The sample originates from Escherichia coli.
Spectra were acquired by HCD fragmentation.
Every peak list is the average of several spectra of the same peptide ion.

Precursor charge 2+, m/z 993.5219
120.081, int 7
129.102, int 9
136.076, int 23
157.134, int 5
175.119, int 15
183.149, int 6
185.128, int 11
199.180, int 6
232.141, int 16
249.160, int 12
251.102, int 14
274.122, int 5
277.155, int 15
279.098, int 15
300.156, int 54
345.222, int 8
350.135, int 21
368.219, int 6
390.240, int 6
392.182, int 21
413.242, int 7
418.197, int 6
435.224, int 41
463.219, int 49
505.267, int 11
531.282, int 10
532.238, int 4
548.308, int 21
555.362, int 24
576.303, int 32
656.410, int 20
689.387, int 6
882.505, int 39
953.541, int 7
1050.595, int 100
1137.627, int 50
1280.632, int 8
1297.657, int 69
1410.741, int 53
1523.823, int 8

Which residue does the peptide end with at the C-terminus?
Arginine, i.e. R.

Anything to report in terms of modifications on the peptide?
Yes. To report: carbamidomethylation on C7.

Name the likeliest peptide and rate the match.
LADYIIC[Carbamidomethyl]SPAPETPLLGR 99%

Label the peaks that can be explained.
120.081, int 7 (?)
129.102, int 9 (?)
136.076, int 23 (immonium Y)
157.134, int 5 (a2)
175.119, int 15 (y1)
183.149, int 6 (?)
185.128, int 11 (b2)
199.180, int 6 (?)
232.141, int 16 (y2)
249.160, int 12 (internal YI-CO)
251.102, int 14 (internal DY-CO)
274.122, int 5 (internal IC[Carbamidomethyl])
277.155, int 15 (internal YI)
279.098, int 15 (internal DY)
300.156, int 54 (b3)
345.222, int 8 (y3)
350.135, int 21 (internal ADY)
368.219, int 6 (?)
390.240, int 6 (internal YII)
392.182, int 21 (internal DYI)
413.242, int 7 (?)
418.197, int 6 (?)
435.224, int 41 (a4)
463.219, int 49 (b4)
505.267, int 11 (internal DYII)
531.282, int 10 (?)
532.238, int 4 (?)
548.308, int 21 (a5)
555.362, int 24 (y5)
576.303, int 32 (b5)
656.410, int 20 (y6)
689.387, int 6 (b6)
882.505, int 39 (y8)
953.541, int 7 (y9)
1050.595, int 100 (y10)
1137.627, int 50 (y11)
1280.632, int 8 (y12-NH3)
1297.657, int 69 (y12)
1410.741, int 53 (y13)
1523.823, int 8 (y14)